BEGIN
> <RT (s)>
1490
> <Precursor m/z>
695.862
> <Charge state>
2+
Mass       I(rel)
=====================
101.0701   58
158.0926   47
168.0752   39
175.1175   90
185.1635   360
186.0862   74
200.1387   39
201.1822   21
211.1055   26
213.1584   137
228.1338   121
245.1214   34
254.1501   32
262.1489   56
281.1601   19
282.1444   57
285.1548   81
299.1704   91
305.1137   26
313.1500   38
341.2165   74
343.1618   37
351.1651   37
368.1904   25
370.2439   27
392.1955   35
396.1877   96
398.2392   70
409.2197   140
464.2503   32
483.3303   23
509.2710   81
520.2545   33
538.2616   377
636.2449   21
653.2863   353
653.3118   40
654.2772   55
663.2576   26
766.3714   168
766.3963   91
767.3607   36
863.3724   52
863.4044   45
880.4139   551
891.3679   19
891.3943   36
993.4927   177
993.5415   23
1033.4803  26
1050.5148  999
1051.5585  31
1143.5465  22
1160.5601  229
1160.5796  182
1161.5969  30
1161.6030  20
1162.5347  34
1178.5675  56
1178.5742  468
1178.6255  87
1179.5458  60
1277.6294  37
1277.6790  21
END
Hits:
1) IVQGLNIDEFSR [confident]
PTMs: none
Formula: C61H99N17O20
Theoretical neutral mass: 1389.7252 Da
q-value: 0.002
Protein: Malate dehydrogenase (Ahy_A09g043413, A0A445BI73)
Position in protein: 299-310
Marked peaks:
* 101.0701 = immonium Q
* 158.0926 = y1-NH3
* 175.1175 = y1
* 185.1635 = a2
* 186.0862 = int. QG
* 200.1387 = int. VQ-CO
* 213.1584 = b2
* 228.1338 = int. VQ
* 245.1214 = y2-NH3
* 262.1489 = y2
* 285.1548 = int. VQG
* 299.1704 = int. QGL
* 341.2165 = b3
* 343.1618 = int. NID
* 370.2439 = a4
* 392.1955 = y3-NH3
* 398.2392 = b4
* 409.2197 = y3
* 520.2545 = y4-H2O
* 538.2616 = y4
* 653.2863 = y5
* 766.3714 = y6
* 863.3724 = y7-NH3
* 880.4139 = y7
* 993.4927 = y8
* 1033.4803 = y9-NH3
* 1050.5148 = y9
* 1160.5601 = y10-H2O
* 1178.5742 = y10
* 1277.6294 = y11

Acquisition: The sample was prepared from Arachis hypogaea. Sample conditions: run type: fraction series; material: shell; extract: high-pH reversed-phase peptide fraction; itraq channels: mixed treatment conditions. The protein sample was treated with trypsin for digestion. MS used: TripleTOF 5600.